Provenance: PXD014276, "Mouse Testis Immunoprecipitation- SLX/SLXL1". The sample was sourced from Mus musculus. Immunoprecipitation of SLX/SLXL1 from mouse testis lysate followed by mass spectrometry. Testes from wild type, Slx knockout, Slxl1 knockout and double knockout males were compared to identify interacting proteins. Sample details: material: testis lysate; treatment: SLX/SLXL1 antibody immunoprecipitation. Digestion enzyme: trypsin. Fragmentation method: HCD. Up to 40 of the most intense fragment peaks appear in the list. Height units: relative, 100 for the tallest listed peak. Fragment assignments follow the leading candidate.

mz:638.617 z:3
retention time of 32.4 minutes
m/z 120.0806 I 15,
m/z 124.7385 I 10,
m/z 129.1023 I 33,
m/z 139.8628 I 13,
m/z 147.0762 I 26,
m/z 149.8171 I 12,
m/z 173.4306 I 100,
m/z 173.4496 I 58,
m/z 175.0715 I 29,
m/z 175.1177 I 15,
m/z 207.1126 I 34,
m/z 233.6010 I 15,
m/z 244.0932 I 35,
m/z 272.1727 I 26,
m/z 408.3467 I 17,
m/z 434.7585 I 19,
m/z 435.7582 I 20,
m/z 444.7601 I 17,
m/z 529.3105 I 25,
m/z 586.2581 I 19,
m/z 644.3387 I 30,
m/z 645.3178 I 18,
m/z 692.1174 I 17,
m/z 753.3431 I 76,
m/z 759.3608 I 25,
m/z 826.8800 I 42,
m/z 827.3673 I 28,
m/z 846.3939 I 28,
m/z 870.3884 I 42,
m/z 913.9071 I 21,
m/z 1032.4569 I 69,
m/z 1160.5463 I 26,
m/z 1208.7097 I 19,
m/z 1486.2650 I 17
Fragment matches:
175.1177,y1+
272.1727,y2+
529.3105,y4+
644.3387,y5+
759.3608,y6+
846.3939,y7+
1032.4569,y9+
1160.5463,y10+
753.3431,y13++
826.8800,y14++
870.3884,y15++
913.9071,y16++
175.0715,b2+
244.0932,b3-H2O+
147.0762,a2+
120.0806,Imm-F
Rank 1: SSSFSEEKGESDDEKPR
How sure: 99%
Could also be: nothing close
Formula: C77H120N22O35
Monoisotopic mass: 1912.8286 Da
Matched intensity: 53%
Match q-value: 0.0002
Protein match: Apoptotic chromatin condensation inducer in the nucleus (Acin1, Q9JIX8)